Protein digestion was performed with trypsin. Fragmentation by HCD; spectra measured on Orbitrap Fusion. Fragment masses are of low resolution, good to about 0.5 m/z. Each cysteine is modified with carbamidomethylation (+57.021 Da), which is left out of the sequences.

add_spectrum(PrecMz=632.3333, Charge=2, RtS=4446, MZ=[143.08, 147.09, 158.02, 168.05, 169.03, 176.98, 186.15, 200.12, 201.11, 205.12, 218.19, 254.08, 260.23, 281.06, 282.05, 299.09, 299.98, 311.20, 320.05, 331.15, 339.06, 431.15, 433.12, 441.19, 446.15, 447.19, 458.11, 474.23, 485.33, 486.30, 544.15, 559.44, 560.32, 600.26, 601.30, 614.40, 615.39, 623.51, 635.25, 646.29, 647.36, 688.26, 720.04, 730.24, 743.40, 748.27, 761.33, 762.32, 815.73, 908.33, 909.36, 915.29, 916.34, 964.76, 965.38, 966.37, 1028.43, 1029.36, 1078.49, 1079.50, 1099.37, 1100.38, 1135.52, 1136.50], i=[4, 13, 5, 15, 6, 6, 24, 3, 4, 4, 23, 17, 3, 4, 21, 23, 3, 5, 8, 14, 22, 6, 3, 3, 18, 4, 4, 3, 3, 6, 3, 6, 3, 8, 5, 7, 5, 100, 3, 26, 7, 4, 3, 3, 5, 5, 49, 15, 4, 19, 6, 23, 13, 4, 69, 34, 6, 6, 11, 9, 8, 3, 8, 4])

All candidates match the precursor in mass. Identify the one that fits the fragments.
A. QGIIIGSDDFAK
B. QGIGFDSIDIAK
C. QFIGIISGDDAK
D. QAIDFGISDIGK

B. Matched b and y ions by option: 7 for A, 13 for B, 5 for C and 3 for D.

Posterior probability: 0.99
Assigned peaks: 623.51 p-H2O++ | 965.38 y9 | 761.33 y7 | 966.37 y9 M+1 | 646.29 y6 | 186.15 b2 | 299.09 b3 | 218.19 y2 | 915.29 b9-H2O | 339.06 b4-NH3 | 282.05 b3-NH3 | 908.33 y8 | 446.15 y4 | 762.32 y7 M+1 | 168.05 b2-H2O | 331.15 y3 | 147.09 y1 | 1078.49 y10 | 1079.50 y10 M+1 | 1135.52 y11 | 1099.37 b11-H2O | 600.26 b6-H2O | 647.36 y6 M+1 | 486.30 b5-NH3 | 909.36 y8 M+1 | 1029.36 b10-NH3 | 1028.43 b10-H2O | 743.40 y7-H2O | 158.02 a2 | 281.06 b3-H2O | 201.11 y2-NH3 | 447.19 y4 M+1 | 688.26 b7-NH3 | 1136.50 y11 M+1 | 200.12 y2-H2O